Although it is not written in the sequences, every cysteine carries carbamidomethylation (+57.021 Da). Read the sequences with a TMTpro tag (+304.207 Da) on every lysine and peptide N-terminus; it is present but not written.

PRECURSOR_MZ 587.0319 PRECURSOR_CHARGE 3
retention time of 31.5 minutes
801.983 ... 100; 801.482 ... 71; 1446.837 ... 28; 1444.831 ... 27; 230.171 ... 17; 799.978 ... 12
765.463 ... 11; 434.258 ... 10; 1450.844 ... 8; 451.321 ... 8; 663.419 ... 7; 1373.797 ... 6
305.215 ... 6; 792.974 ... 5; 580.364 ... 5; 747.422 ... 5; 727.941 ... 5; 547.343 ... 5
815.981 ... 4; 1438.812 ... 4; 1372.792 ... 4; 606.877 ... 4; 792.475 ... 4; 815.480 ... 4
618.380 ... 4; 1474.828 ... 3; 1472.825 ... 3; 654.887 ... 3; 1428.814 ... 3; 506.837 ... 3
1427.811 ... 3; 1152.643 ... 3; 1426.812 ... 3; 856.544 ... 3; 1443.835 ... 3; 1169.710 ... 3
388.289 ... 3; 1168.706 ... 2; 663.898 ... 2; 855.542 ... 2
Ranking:
- ELAEKEK, 45%
- EIAEKEK, 45%
Peak annotations, taking the likeliest candidate: 305.215: cleaved tag, 434.258: b1, 451.321: y1, 506.837: y3^2, 547.343: b2, 580.364: y2, 606.877: y5^2, 618.380: b3, 654.887: b6^2, 663.419: y6^2, 747.422: b4

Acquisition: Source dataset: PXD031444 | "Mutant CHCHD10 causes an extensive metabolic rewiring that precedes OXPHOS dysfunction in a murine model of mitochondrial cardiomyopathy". Material from Mus musculus was analysed. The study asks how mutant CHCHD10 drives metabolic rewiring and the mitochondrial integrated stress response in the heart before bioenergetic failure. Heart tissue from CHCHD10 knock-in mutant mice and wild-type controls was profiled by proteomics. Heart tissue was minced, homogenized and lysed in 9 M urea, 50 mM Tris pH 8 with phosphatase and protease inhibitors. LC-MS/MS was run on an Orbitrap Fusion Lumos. Recorded for this sample: material: heart. Peptides were produced with trypsin as the protease. Tandem mass spectra were obtained on Orbitrap Fusion Lumos by means of HCD fragmentation.